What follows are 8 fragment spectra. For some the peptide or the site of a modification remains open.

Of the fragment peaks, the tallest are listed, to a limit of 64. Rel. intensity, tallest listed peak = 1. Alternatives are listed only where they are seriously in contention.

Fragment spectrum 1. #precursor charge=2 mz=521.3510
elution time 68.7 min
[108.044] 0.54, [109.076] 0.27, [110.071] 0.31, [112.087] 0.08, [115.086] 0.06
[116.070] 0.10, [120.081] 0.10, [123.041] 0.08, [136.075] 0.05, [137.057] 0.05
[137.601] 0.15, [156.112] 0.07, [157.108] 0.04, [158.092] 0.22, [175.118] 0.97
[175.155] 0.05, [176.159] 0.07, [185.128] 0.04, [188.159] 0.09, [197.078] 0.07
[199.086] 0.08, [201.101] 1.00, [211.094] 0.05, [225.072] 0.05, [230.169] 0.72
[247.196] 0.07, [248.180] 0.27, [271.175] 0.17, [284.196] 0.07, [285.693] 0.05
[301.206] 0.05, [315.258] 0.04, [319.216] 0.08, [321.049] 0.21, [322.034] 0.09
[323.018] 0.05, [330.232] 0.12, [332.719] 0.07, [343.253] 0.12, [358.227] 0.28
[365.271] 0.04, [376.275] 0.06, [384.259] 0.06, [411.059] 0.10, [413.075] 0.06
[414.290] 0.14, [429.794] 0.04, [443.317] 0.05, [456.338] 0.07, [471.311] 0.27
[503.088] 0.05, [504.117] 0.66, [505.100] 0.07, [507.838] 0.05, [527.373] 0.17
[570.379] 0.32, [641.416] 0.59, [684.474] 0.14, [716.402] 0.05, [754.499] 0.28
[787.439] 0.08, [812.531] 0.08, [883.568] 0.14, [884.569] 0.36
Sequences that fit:
1. [+229.1629]-QLVALLR | 40%
2. [+229.1629]-QLVALIR | 40%
These differ only by I and L, which have the same mass.
Ions assigned (first sequence): 175.12 y1 +R, 684.47 y6, 358.23 b1 +[+229.1629]-Q, 471.31 b2 +L, 570.38 b3 +V, 641.42 b4 +A, 754.50 b5 +L, 157.11 y1-H2O, 158.09 y1-NH3, 271.18 y2-NH3, 384.26 y3-NH3, 330.23 a1, 443.32 a2, 284.20 internal-LVA, 112.09 Imm-R-NH3, 230.17 cleaved tag

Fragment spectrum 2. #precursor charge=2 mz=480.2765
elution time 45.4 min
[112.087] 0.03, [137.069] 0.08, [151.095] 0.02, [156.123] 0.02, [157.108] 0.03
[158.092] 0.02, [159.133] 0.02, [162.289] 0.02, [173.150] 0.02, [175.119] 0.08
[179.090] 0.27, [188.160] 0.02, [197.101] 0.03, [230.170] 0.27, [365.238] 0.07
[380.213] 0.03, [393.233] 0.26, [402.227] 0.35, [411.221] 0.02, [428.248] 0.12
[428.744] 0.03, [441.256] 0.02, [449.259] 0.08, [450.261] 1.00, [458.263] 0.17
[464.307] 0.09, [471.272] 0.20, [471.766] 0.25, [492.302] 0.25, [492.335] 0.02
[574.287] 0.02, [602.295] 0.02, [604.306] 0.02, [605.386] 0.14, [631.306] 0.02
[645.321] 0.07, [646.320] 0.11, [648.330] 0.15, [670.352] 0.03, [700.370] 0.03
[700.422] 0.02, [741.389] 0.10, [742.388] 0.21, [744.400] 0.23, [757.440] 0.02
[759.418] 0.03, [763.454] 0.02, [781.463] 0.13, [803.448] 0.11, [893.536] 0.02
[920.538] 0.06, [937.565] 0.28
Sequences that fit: not identified

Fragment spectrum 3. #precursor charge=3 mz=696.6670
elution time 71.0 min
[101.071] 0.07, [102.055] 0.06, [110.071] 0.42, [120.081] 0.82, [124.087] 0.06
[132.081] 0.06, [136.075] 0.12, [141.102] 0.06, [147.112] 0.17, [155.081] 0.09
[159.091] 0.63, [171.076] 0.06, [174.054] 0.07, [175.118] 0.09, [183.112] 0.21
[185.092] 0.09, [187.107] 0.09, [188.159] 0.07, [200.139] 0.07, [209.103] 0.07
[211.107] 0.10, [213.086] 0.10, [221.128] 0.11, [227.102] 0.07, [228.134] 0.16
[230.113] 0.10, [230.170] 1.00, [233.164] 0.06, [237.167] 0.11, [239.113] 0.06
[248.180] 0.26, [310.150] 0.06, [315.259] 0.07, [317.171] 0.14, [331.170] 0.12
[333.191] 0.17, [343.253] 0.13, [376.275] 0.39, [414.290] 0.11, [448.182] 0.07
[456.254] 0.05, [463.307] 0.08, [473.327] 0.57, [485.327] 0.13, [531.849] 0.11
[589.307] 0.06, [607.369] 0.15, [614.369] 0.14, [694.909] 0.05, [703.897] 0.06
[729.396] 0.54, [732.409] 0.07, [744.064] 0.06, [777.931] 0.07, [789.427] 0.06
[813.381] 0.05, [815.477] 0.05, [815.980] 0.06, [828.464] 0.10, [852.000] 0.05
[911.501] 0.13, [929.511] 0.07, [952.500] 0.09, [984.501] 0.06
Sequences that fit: no peptide assigned

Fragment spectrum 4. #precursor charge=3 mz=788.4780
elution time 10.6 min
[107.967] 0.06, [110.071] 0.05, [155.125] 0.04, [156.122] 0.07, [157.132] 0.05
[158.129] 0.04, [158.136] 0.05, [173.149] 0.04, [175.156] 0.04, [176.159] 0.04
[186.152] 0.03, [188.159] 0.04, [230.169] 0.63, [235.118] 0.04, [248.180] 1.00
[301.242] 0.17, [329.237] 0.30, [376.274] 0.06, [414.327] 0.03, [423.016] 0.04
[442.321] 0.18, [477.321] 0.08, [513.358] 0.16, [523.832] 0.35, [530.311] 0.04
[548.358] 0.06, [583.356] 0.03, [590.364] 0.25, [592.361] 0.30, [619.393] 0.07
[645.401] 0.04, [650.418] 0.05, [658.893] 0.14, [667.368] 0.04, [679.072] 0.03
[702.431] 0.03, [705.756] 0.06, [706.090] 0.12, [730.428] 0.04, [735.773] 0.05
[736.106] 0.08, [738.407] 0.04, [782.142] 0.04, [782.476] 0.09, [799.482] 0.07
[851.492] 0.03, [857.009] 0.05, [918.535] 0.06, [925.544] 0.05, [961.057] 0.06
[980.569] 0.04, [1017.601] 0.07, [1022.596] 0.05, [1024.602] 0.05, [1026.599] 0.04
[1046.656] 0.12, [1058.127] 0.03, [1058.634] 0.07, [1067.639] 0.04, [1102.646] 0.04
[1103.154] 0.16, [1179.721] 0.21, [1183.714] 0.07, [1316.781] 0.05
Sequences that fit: none found

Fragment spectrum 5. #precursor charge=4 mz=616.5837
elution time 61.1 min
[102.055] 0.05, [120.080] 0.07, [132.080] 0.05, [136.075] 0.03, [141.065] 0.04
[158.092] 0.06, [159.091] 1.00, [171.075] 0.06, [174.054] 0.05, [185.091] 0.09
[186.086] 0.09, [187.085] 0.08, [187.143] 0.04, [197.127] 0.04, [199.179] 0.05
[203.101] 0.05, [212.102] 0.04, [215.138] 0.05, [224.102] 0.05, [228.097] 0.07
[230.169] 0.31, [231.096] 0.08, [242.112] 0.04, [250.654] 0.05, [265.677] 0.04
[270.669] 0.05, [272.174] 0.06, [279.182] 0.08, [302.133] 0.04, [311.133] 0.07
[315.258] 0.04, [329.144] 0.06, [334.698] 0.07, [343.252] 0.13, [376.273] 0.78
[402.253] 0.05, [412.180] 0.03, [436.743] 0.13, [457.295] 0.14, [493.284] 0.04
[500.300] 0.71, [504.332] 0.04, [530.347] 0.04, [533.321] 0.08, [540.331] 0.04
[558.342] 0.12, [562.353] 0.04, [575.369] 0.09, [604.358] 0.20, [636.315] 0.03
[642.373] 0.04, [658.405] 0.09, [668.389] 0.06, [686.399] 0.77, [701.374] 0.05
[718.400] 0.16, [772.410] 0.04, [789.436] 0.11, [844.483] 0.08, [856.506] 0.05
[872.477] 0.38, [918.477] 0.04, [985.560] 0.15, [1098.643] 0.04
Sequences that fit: no confident match

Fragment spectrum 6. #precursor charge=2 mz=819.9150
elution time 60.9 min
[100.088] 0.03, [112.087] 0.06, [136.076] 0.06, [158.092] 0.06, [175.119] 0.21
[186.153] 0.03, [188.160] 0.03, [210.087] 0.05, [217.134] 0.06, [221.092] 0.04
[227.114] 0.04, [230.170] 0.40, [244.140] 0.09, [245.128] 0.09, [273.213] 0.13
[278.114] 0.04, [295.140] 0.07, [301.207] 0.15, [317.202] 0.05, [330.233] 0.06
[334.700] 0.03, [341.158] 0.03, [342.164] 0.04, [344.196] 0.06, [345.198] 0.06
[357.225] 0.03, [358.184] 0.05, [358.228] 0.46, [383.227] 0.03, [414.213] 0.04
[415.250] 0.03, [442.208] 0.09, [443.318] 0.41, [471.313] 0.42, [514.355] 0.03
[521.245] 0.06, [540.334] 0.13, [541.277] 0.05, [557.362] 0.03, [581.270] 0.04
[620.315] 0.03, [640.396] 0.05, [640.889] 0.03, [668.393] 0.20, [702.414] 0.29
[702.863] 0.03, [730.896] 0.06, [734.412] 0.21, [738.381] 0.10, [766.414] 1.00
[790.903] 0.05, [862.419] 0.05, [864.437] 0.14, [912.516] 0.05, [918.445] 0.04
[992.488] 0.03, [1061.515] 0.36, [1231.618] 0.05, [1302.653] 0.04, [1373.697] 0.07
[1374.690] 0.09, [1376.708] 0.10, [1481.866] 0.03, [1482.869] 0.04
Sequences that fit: no peptide assigned

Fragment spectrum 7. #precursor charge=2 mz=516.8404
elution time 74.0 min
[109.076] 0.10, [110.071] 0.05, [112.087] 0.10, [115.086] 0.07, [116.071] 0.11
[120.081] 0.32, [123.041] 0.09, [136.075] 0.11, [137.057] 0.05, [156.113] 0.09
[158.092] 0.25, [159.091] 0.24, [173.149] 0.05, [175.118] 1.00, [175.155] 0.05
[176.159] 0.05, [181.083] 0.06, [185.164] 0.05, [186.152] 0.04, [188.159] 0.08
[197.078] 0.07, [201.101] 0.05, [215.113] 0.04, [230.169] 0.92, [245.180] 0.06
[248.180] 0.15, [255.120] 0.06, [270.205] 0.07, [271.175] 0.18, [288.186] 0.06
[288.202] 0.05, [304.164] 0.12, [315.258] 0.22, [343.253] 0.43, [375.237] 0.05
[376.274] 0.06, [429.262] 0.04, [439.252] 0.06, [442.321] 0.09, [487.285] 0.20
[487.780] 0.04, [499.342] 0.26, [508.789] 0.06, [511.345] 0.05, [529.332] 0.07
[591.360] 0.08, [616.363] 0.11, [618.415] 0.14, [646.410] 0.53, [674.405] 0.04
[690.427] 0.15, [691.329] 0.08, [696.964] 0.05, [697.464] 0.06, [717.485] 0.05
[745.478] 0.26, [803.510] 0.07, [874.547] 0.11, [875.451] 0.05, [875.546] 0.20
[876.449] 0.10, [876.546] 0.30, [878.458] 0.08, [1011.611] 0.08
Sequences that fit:
1. [+229.1629]-LVGFVLR | 70%
Ions assigned: 175.12 y1 +R, 288.20 y2 +L, 591.36 y5 +GFV, 690.43 y6 +V, 343.25 b1 +[+229.1629]-L, 442.32 b2 +V, 499.34 b3 +G, 646.41 b4 +F, 745.48 b5 +V, 158.09 y1-NH3, 271.18 y2-NH3, 315.26 a1, 618.42 a4, 717.49 a5, 304.16 internal-VGF, 112.09 Imm-R-NH3, 120.08 Imm-F, 230.17 cleaved tag

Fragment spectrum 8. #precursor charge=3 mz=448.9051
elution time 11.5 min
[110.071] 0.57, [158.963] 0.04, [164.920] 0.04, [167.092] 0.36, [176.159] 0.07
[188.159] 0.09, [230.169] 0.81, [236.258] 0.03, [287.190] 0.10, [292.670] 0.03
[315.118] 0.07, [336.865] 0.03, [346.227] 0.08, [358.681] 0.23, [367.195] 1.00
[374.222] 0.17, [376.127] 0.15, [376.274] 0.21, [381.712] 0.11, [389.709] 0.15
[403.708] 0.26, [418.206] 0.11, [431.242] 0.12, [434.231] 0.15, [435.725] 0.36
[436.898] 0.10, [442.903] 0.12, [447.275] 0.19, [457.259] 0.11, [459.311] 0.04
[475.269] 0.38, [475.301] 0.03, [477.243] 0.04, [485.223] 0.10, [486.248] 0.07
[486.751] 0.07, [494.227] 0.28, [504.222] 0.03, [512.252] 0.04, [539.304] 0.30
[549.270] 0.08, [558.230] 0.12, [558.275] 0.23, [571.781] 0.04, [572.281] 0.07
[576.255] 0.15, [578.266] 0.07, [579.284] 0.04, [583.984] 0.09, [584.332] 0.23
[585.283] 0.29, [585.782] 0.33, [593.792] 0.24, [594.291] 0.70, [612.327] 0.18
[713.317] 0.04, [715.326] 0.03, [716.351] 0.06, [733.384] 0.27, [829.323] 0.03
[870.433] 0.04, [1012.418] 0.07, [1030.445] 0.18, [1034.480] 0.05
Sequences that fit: unassigned

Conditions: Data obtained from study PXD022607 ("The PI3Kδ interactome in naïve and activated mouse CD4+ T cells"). Organism(s): Mus musculus. Affinity purification of biotin-tagged PI3K p110δ from primary mouse CD4+ T cells, compared with control purifications from BirA-only mice, identifies the p110δ interactome. Purifications from unstimulated and TCR-stimulated cells were compared, and the interactome of naïve CD4+ T cells was compared with that of IL-2-expanded T cell blasts. Three independent experiments were TMT10plex-labelled and pooled. Sample conditions: material: CD4+ T cell blasts; extract: streptavidin affinity purification; mixed: p110δ-AviTag vs control pull-down, unstimulated vs TCR-stimulated. The digest was prepared with trypsin. Which instrument and fragmentation? Q Exactive Plus and HCD.